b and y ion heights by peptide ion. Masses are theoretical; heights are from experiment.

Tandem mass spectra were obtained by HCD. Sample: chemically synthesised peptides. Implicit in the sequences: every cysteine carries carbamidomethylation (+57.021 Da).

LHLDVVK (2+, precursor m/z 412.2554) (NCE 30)
147.113	60	y1
246.181	15	y2
251.150	53	b2
345.250	12	y3
355.713	100	y6++
364.234	10	b3
460.277	10	y4
479.261	20	b4
573.361	53	y5
578.330	23	b5
710.420	15	y6

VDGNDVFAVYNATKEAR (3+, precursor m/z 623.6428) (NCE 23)
215.103	17	b2
246.156	3	y2
272.124	3	b3
386.167	2	b4
476.746	5	y8++
501.194	5	b5
503.294	1	y4
526.280	5	y9++
561.799	15	y10++
600.262	3	b6
635.333	59	y11++
684.867	23	y12++
742.381	22	y13++
789.421	3	y7
799.402	8	y14++
818.368	1	b8
827.913	100	y15++
885.426	80	y16++
952.485	3	y8
1269.659	1	y11

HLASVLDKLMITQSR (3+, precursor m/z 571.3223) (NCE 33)
175.119	9	y1
251.150	51	b2
262.151	3	y2
322.187	8	b3
390.210	7	y3
409.219	6	b4
424.737	1	y7++
432.751	2	b8++
488.784	7	y8++
489.293	18	b9++
491.257	40	y4
508.288	18	b5
546.298	3	y9++
554.813	3	b10++
602.840	3	y10++
604.341	55	y5
611.355	1	b11++
621.372	18	b6
652.374	4	y11++
695.890	7	y12++
731.408	30	y13++
735.382	100	y6
736.399	64	b7
787.950	12	y14++
848.466	49	y7
864.494	9	b8
976.561	7	y8
977.578	5	b9
1091.588	11	y9
1204.672	4	y10

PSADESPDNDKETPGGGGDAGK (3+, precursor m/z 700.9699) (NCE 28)
185.092	43	b2
275.171	35	y3
358.172	44	y9++
371.156	40	b4
500.199	23	b5
587.231	38	b6
693.786	52	b13++
715.337	100	y9
757.840	46	y16++
801.356	60	y17++
816.385	33	y10
865.877	27	y18++
913.869	41	b19++
923.390	46	y19++
945.427	21	y11
958.909	65	y20++
1002.425	100	y21++

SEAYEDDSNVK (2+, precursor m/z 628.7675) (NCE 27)
147.113	5	y1
217.082	100	b2
246.181	2	y2
288.119	66	b3
360.224	2	y3
403.680	1	y7++
447.256	7	y4
451.182	8	b4
485.212	9	y8++
520.730	12	y9++
562.283	7	y5
580.225	3	b5
585.251	1	y10++
677.310	33	y6
806.353	69	y7
969.416	58	y8
1040.453	74	y9
1110.422	1	b10

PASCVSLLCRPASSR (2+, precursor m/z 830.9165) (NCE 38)
169.097	77	b2
175.119	81	y1
256.129	73	b3
262.151	8	y2
349.183	10	y3
416.160	66	b4
515.228	18	b5
517.273	100	y5
530.290	6	y9++
573.806	12	y10++
602.260	11	b6
623.340	14	y11++
673.374	6	y6
703.356	8	y12++
746.872	25	y13++
782.390	18	y14++
833.405	6	y7
1144.560	18	b10
1146.605	10	y10
1245.673	8	y11
1486.714	7	b14

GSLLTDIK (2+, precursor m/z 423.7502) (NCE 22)
145.061	14	b2
147.113	6	y1
258.145	14	b3
260.197	29	y2
295.181	1	y5++
351.723	34	y6++
371.229	7	b4
375.224	7	y3
395.239	4	y7++
472.277	2	b5
476.271	67	y4
587.304	1	b6
589.356	100	y5
700.388	1	b7
702.440	39	y6

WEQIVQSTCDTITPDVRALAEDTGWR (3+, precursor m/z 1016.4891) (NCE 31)
175.119	19	y1
316.129	13	b2
444.188	23	b3
519.267	76	y4
557.272	32	b4
634.294	10	y5
637.336	93	y11++
656.340	24	b5
743.376	50	y13++
784.399	5	b6
793.900	43	y14++
834.374	5	y7
850.442	17	y15++
871.431	5	b7
900.966	64	y16++
947.458	5	y8
958.479	19	y17++
972.479	10	b8
1018.495	9	y9
1038.494	44	y18++
1089.018	49	y19++
1132.534	100	y20++
1196.563	99	y21++
1246.098	54	y22++
1273.665	26	y11
1302.640	12	y23++

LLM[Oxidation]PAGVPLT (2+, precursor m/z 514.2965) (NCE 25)
120.066	18	y1
227.175	4	b2
233.150	3	y2
330.202	60	y3
374.211	10	b3
429.271	3	y4
542.301	4	b5
599.322	6	b6
654.382	6	y7
698.391	100	b7
795.443	4	b8
801.417	1	y8
908.527	14	b9

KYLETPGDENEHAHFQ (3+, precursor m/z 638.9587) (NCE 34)
147.076	100	y1
292.166	21	b2
294.145	49	y2
320.154	6	y5++
405.250	17	b3
431.204	34	y3
502.241	18	y4
506.218	4	y8++
534.292	14	b4
592.242	7	y10++
635.340	26	b5
639.300	49	y5
640.768	95	y11++
691.292	19	y12++
707.318	13	b12++
742.836	14	b13++
768.342	8	y6
811.366	12	b14++
882.385	12	y7
884.900	4	b15++
904.441	16	b8
1011.428	6	y8
1033.484	5	b9
1126.455	5	y9
1147.527	3	b10
1183.476	8	y10
1276.569	5	b11
1280.529	23	y11

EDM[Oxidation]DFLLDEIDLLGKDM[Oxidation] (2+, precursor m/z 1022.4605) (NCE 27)
166.053	5	y1
245.077	1	b2
281.080	16	y2
392.112	5	b3
409.175	15	y3
466.197	100	y4
507.139	9	b4
579.281	40	y5
654.208	21	b5
692.365	20	y6
767.292	26	b6
807.392	37	y7
880.376	15	b7
900.426	2	y15++
920.476	17	y8
939.938	2	b16++
995.403	7	b8
1049.518	17	y9
1124.445	8	b9
1164.545	54	y10
1237.529	5	b10
1277.629	47	y11
1352.556	5	b11
1390.713	23	y12
1465.640	4	b12
1537.782	4	y13
1578.724	2	b13
1652.809	2	y14

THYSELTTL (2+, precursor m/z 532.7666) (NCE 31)
132.102	58	y1
233.150	100	y2
239.114	81	b2
334.197	6	y3
366.172	3	b6++
402.177	54	b3
416.695	3	b7++
489.209	21	b4
618.252	80	b5
731.336	65	b6
832.384	16	b7
933.431	7	b8

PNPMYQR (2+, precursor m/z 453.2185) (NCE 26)
175.119	9	y1
212.103	56	b2
303.178	2	y2
309.156	1	b3
347.671	18	y5++
404.692	6	y6++
466.241	9	y3
597.281	5	y4
694.334	100	y5
808.377	11	y6

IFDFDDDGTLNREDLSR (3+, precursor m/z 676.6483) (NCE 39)
175.119	29	y1
261.160	6	b2
262.151	6	y2
375.235	39	y3
376.187	5	b3
490.262	8	y4
501.770	1	y8++
552.294	2	y9++
580.805	100	y10++
619.305	8	y5
638.318	37	y11++
695.831	26	y12++
753.345	10	y13++
826.879	28	y14++
884.393	25	y15++
957.927	10	y16++